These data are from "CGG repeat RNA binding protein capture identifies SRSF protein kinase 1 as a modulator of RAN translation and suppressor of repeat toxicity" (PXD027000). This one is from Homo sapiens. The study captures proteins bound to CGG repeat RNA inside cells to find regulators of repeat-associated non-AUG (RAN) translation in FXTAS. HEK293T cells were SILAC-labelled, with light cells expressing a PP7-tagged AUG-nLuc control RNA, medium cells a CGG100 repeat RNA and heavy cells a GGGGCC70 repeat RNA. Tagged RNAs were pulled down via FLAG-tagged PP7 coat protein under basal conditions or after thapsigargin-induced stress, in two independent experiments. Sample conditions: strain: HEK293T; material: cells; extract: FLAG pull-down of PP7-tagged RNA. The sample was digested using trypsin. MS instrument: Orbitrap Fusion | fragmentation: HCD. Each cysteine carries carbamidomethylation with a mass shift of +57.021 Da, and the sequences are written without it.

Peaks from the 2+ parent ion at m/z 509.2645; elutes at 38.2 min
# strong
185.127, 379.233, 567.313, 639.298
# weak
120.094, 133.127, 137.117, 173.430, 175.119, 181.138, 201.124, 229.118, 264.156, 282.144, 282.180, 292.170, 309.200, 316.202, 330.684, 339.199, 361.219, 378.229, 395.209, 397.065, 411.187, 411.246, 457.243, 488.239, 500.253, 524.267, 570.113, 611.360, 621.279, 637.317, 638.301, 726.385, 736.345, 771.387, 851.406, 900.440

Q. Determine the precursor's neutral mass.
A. Using (m/z − 1.00728) × 2, the mass is 1016.514 Da.

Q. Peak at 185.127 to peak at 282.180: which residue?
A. Gap 97.053: proline (P), residue mass 97.053.

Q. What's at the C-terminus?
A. R, arginine.

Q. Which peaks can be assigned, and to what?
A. y1 (185.127), y2 (282.180), y3 (379.233), y5++ (330.684), y6++ (395.209), b2 (229.118), b4 (524.267), b5 (639.298), b6 (736.345), y3-H2O (361.219), y7-H2O (900.440), a2 (201.124), int R[Label:13C(6)15N(4)]D (282.144), int ER[Label:13C(6)15N(4)]D (411.187)

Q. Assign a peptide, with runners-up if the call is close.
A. VEER[Label:13C(6)15N(4)]DPPR[Label:13C(6)15N(4)] (prob. 99%)

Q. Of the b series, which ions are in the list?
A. b2, b4, b5 and b6.